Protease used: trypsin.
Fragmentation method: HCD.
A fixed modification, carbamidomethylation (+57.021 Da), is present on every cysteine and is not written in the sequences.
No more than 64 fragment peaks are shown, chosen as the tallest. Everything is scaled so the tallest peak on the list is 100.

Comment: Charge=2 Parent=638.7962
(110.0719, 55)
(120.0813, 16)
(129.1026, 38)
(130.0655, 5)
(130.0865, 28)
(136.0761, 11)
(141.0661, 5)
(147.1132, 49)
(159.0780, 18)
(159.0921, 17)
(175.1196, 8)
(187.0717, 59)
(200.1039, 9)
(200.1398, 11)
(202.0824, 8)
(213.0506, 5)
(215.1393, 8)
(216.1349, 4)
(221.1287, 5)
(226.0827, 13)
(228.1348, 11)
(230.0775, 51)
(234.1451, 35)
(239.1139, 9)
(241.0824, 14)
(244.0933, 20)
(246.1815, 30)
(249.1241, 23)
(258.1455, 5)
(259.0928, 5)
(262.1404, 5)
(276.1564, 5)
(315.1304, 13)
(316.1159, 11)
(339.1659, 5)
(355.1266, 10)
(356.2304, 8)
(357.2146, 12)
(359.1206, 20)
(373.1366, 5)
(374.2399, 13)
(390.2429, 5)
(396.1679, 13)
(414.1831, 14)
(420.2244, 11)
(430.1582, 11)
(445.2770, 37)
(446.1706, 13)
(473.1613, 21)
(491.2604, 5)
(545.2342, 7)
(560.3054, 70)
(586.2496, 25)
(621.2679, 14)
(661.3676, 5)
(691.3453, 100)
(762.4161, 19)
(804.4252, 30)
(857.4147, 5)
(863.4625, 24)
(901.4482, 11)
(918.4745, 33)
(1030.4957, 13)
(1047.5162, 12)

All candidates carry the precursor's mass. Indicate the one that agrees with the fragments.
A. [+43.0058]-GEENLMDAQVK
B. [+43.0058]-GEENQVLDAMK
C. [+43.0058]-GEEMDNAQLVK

Which one? A, [+43.0058]-GEENLMDAQVK.

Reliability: 99%
Fragment assignments: 147.11 [y1], 246.18 [y2], 374.24 [y3], 445.28 [y4], 560.31 [y5], 691.35 [y6], 804.43 [y7], 918.47 [y8], 1047.52 [y9], 230.08 [b2], 359.12 [b3], 473.16 [b4], 586.25 [b5], 129.10 [y1-H2O], 130.09 [y1-NH3], 356.23 [y3-H2O], 357.21 [y3-NH3], 901.45 [y8-NH3], 1030.50 [y9-NH3], 202.08 [a2], 159.08 [internal DA-CO], 187.07 [internal DA], 200.10 [internal AQ], 200.14 [internal NL-CO], 226.08 [internal EN-H2O], 228.13 [internal NL], 241.08 [internal EE-H2O], 244.09 [internal EN], 259.09 [internal EE], 315.13 [internal DAQ], 355.13 [internal EEN-H2O], 373.14 [internal EEN], 446.17 [internal MDAQ]